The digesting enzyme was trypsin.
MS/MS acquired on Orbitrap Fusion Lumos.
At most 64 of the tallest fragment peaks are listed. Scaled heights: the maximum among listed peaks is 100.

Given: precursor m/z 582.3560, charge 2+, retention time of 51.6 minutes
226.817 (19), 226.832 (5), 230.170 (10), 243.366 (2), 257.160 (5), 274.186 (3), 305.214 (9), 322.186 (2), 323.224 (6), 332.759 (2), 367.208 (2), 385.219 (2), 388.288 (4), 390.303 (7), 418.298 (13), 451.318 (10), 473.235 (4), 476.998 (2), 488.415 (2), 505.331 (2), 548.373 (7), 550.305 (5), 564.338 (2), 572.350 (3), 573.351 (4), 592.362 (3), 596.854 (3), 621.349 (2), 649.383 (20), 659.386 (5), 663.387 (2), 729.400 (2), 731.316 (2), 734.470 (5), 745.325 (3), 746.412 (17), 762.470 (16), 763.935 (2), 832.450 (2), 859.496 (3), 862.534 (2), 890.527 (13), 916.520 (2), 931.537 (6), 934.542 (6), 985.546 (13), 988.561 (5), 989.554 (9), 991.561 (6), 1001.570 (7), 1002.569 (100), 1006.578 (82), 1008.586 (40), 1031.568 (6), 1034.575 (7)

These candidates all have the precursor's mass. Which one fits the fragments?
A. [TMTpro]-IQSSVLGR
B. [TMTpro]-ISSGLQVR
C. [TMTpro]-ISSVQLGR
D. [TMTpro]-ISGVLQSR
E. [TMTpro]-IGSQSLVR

Option B, [TMTpro]-ISSGLQVR.

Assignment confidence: near certain
Fragment assignments:
257.160 y2-17
274.186 y2
305.214 cleaved tag
385.219 y3-17
390.303 a1
418.298 b1
505.331 b2
572.350 y5
573.351 parent-18(2+)
592.362 b3
649.383 b4
659.386 y6
734.470 a5
746.412 y7
762.470 b5
862.534 a6
890.527 b6